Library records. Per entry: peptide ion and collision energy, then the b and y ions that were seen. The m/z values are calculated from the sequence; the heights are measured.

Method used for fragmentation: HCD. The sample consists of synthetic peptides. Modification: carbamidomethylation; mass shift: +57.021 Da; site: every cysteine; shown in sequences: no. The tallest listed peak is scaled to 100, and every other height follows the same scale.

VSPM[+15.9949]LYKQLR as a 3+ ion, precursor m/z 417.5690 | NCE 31
532.800 (100%) [y8++]
820.504 (98%) [y6]
707.420 (81%) [y5]
576.316 (37%) [y9++]
187.108 (34%) [b2]
416.262 (33%) [y3]
484.273 (31%) [y7++]
175.119 (23%) [y1]
967.539 (17%) [y7]
288.203 (11%) [y2]
410.756 (11%) [y6++]
354.214 (6%) [y5++]
272.682 (1%) [y4++]

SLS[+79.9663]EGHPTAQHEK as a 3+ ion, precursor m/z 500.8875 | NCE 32
810.410 (100%) [y7]
405.709 (44%) [y7++]
650.770 (41%) [y11++]
201.123 (29%) [b2]
474.238 (25%) [y8++]
147.113 (17%) [y1]
713.358 (13%) [y6]
567.270 (11%) [y10++]
612.310 (10%) [y5]
276.155 (9%) [y2]
502.749 (8%) [y9++]
413.214 (7%) [y3]
346.126 (5%) [b6++]

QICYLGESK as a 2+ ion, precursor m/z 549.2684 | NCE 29
856.387 (100%) [y7]
420.209 (77%) [y4]
696.356 (60%) [y6]
533.293 (56%) [y5]
234.145 (51%) [y2]
428.697 (26%) [y7++]
242.150 (15%) [b2]
147.113 (10%) [y1]
969.471 (7%) [y8]
363.187 (6%) [y3]
485.239 (2%) [y8++]
951.424 (2%) [b8]
565.244 (1%) [b4]

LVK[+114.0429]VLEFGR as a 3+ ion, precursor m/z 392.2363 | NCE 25
508.251 (100%) [y4]
379.209 (91%) [y3]
621.336 (43%) [y5]
232.140 (25%) [y2]
455.298 (25%) [b3]
554.366 (24%) [b4]
213.160 (19%) [b2]
481.775 (19%) [y7++]
720.404 (13%) [y6]
175.119 (8%) [y1]
531.309 (8%) [y8++]
667.450 (8%) [b5]
190.108 (7%) [y3++]
228.152 (4%) [b3++]
311.171 (3%) [y5++]
277.687 (2%) [b4++]
796.493 (2%) [b6]
334.229 (1%) [b5++]

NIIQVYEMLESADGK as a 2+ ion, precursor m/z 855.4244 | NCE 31
228.134 (100%) [b2]
1142.503 (54%) [y10]
341.218 (45%) [b3]
1241.572 (30%) [y11]
477.230 (28%) [y5]
606.273 (23%) [y6]
850.398 (22%) [y8]
979.440 (20%) [y9]
1369.630 (17%) [y12]
719.357 (16%) [y7]
1482.714 (14%) [y13]
469.277 (13%) [b4]
147.113 (12%) [y1]
204.134 (12%) [y2]
319.161 (11%) [y3]
390.198 (10%) [y4]
568.345 (8%) [b5]

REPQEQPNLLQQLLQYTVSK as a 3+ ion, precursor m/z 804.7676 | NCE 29
768.363 (100%) [b6]
546.775 (91%) [b9++]
838.467 (58%) [y7]
234.145 (38%) [y2]
1207.668 (38%) [y10]
597.324 (36%) [y5]
725.383 (36%) [y6]
1092.543 (35%) [b9]
951.551 (32%) [y8]
979.459 (30%) [b8]
1079.609 (30%) [y9]
640.305 (28%) [b5]
434.261 (26%) [y4]
1205.627 (26%) [b10]
490.233 (25%) [b8++]
731.376 (24%) [b12++]
603.317 (21%) [b10++]
333.213 (19%) [y3]
286.151 (17%) [b2]
511.262 (16%) [b4]
787.918 (16%) [b13++]
667.347 (14%) [b11++]
1320.752 (10%) [y11]
1333.686 (10%) [b11]
147.113 (9%) [y1]
822.970 (8%) [y14++]
384.685 (7%) [b6++]
604.338 (7%) [y10++]
320.656 (6%) [b5++]
844.460 (4%) [b14++]
433.212 (3%) [b7++]
256.135 (2%) [b4++]
419.737 (2%) [y7++]
540.308 (2%) [y9++]
660.880 (2%) [y11++]
908.489 (2%) [b15++]
1433.836 (2%) [y12]
1461.745 (2%) [b12]
1644.932 (2%) [y14]
383.204 (1%) [b3]
990.021 (1%) [b16++]
1574.828 (1%) [b13]

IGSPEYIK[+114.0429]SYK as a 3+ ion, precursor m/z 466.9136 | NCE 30
571.298 (100%) [y8++]
639.346 (72%) [y4]
915.493 (35%) [y6]
397.208 (30%) [y3]
752.430 (30%) [y5]
1044.536 (17%) [y7]
147.113 (15%) [y1]
171.113 (15%) [b2]
199.108 (15%) [y3++]
484.240 (15%) [b5]
647.304 (14%) [b6]
310.176 (12%) [y2]
1141.589 (7%) [y8]
258.145 (6%) [b3]
614.814 (6%) [y9++]
376.719 (4%) [y5++]
355.198 (3%) [b4]
458.250 (3%) [y6++]
643.325 (3%) [y10++]
760.388 (1%) [b7]